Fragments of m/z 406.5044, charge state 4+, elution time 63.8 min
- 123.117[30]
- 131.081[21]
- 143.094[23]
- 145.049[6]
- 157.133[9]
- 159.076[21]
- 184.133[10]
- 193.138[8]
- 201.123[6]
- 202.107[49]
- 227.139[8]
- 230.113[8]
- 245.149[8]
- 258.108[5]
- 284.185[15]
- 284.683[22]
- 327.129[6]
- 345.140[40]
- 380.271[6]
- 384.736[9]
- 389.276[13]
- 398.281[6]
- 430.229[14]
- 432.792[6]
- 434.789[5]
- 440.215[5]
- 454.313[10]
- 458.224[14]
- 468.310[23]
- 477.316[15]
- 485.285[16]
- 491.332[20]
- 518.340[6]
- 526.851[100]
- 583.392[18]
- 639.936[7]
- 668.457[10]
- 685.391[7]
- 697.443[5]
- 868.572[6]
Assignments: 868.572 = y8; 434.789 = y8++; 491.332 = y9++; 526.851 = y10++; 583.392 = y11++; 639.936 = y12++; 697.443 = y13++; 159.076 = b2; 230.113 = b3; 345.140 = b4; 458.224 = b5; 518.340 = y10-NH3++; 327.129 = b4-H2O; 440.215 = b5-H2O; 131.081 = a2; 430.229 = a5; 258.108 = int AAD
Leading candidate: SAADIIALARKKGPLV, probability 90%
Modified residues: none
Elemental formula: C73H131N21O20
Mass error: +0.3 ppm
Cleavages seen: 7 of 15
Protein's organism: Homo sapiens
Neutral mass: 1621.988 Da
Order not fixed by the main ion series: S1-A2, A9-V16

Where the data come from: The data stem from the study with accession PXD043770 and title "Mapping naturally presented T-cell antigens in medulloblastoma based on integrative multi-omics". Material from Homo sapiens was analysed. Peptides analyzed as is, no protease digest. The instrument in this experiment was Orbitrap Fusion Lumos; ions were fragmented by HCD.